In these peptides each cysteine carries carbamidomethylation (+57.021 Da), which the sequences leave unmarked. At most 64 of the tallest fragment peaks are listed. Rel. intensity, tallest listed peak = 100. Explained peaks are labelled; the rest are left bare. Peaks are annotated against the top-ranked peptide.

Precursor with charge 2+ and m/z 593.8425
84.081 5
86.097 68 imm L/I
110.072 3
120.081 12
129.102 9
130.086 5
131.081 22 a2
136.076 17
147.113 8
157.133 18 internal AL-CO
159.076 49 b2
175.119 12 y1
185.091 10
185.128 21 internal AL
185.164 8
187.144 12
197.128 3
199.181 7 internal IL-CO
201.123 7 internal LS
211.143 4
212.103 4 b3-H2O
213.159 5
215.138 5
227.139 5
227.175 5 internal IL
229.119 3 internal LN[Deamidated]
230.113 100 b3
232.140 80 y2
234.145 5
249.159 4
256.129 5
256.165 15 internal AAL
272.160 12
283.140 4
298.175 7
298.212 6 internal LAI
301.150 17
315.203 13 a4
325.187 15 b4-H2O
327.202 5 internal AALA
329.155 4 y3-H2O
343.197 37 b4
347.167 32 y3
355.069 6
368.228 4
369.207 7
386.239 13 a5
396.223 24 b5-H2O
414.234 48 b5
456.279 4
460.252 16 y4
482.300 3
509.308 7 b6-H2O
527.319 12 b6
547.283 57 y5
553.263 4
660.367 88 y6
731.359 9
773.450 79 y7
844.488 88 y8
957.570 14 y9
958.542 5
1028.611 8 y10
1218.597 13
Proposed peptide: SAALAILSLN[Deamidated]GR 99%
Molecular formula: C51H91N15O17
Share of listed intensity explained: 82%
Stretches of unproven order: S1-A2

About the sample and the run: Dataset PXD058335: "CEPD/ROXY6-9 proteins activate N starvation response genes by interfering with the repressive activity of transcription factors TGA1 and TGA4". Derived from Arabidopsis thaliana. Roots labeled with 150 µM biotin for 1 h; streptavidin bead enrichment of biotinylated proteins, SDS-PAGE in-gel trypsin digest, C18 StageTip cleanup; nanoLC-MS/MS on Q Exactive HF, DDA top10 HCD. Sample conditions: strain: Col-0; material: root; treatment: biotin 150 µM, 1 h; extract: streptavidin pull-down of biotinylated proteins. Protease used: trypsin. The measurements were made on Q Exactive HF. Where isotope peaks gave a fragment's charge, it was converted to its singly charged m/z.